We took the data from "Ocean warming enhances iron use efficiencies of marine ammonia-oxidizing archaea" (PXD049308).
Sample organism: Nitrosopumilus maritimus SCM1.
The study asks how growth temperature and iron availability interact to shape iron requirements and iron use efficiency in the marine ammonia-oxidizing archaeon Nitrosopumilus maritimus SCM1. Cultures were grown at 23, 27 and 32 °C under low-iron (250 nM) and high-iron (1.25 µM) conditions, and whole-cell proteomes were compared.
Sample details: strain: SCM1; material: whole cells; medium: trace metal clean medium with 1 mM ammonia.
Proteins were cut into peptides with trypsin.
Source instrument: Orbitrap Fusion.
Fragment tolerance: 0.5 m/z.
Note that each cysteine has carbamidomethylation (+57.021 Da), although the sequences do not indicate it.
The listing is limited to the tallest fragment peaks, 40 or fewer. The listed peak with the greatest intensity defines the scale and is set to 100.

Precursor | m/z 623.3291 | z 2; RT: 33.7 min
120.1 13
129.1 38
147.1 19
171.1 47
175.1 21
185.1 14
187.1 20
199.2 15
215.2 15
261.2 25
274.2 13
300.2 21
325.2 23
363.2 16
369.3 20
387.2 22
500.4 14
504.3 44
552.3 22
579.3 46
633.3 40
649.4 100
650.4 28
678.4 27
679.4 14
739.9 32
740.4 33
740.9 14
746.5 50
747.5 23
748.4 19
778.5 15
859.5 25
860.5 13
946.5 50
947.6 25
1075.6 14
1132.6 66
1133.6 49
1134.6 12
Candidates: {"IGESLLEGWNK": "99%"}
Elemental formula: C56H88N14O18; Calculated mass: 1244.6401 Da; Precursor error: +2.8 ppm; Explained intensity: 54%; Cleavages seen: 9 of 10; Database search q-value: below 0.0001; Protein: Aminotransferase class-III (Nmar_0148, A9A1S7); Position in protein: 319-329; Organism: Nitrosopumilus maritimus; Stretches of unproven order: G8-W9
Fragment matches:
1132.6 y10
746.5 y6
946.5 y8
1133.6 y10 M+1
171.1 b2
504.3 y4
633.3 y5
129.1 y1-H2O
261.2 y2
859.5 y7
947.6 y8 M+1
747.5 y6 M+1
387.2 b4
300.2 b3
369.3 b4-H2O
147.1 y1
500.4 b5
1075.6 y9
860.5 y7 M+1